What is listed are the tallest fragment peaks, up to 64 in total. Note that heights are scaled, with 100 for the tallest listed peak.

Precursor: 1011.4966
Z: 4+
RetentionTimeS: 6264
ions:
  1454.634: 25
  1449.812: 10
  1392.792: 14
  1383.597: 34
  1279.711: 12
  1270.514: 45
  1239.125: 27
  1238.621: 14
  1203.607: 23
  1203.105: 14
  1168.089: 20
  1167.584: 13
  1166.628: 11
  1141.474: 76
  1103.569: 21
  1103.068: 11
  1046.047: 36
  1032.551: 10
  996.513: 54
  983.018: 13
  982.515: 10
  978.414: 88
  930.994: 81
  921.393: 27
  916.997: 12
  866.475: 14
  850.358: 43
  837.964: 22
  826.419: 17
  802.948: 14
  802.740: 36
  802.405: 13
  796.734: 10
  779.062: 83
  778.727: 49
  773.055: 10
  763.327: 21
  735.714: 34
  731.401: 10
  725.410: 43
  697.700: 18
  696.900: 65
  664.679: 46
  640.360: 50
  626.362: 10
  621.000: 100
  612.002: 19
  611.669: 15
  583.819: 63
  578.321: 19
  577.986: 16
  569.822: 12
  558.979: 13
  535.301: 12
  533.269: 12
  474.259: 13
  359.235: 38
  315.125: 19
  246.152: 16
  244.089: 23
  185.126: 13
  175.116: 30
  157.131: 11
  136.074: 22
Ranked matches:
- (+229.16)-STDRVLGAHILGPGAGEMVNEAALALEYGASC(+57.02)EDIAR, probability 99%
Formula: C169[13C]4H281N48[15N]O58S2
Mass error: -12.8 ppm
Share of listed intensity explained: 91%
Backbone bonds with an ion: 27 of 36
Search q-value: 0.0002
Protein's organism: Mus musculus
Assigned peaks: 136.074 [imm Y], 157.131 [internal-AL-CO], 175.116 [y1], 185.126 [internal-AL], 244.089 [internal-NE], 246.152 [y2], 315.125 [internal-NEA], 359.235 [y3], 474.259 [y4], 533.269 [b3], 535.301 [b14^3], 558.979 [b15^3], 577.986 [b16^3], 578.321 [b16^3+i], 583.819 [b9^2], 621.000 [b17^3], 640.360 [b10^2], 664.679 [b18^3], 696.900 [b11^2], 697.700 [b19^3], 725.410 [b12^2], 735.714 [b20^3], 763.327 [y6], 778.727 [b21^3], 779.062 [b21^3+i], 802.405 [b22^3], 802.740 [b22^3+i], 837.964 [b15^2], 850.358 [y7], 866.475 [b16^2], 921.393 [y8], 930.994 [b17^2], 978.414 [y9], 996.513 [b18^2], 1046.047 [b19^2], 1103.068 [b20^2], 1103.569 [b20^2+i], 1141.474 [y10], 1166.628 [b9], 1167.584 [b21^2], 1168.089 [b21^2+i], 1203.105 [b22^2], 1203.607 [b22^2+i], 1238.621 [b23^2], 1239.125 [b23^2+i], 1270.514 [y11], 1279.711 [b10], 1383.597 [y12], 1392.792 [b11], 1449.812 [b12], 1454.634 [y13]

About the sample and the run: Taxon: Mus musculus. Conditions of this sample: run type: fraction series; material: striatum; mixed conditions: vehicle + L-dopa and sitagliptin + L-dopa; fraction: fraction 09. Enzyme: trypsin. Run on Orbitrap Exploris 240, fragmented with HCD.